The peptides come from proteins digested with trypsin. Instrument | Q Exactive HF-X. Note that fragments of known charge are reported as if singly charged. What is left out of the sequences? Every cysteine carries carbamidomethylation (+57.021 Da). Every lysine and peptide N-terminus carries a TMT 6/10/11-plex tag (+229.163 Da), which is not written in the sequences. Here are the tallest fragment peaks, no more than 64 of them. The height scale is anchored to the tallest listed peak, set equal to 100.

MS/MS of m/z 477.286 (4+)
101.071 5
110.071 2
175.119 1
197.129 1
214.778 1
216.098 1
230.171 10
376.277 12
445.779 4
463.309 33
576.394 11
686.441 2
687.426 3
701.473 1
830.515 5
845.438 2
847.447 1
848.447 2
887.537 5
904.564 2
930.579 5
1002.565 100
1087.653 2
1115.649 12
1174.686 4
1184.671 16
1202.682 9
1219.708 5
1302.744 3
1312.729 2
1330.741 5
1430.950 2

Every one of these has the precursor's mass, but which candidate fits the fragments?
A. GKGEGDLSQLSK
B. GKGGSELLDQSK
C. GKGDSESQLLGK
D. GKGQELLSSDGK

Best fit: A

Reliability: almost certain, 99%
Annotated peaks: 1002.565 -> b6+, 463.309 -> y2+, 1184.671 -> b8-H2O+, 376.277 -> y1+, 1115.649 -> b7+, 576.394 -> y3+, 230.171 -> tag ion, 1202.682 -> b8+, 830.515 -> b4+, 887.537 -> b5+, 1330.741 -> b9+, 101.071 -> immonium Q, 1174.686 -> a8+, 687.426 -> y4-NH3+, 1302.744 -> a9+, 1087.653 -> a7+, 904.564 -> y6+, 1312.729 -> b9-H2O+, 686.441 -> y4-H2O+, 701.473 -> b3+, 216.098 -> int(SQ)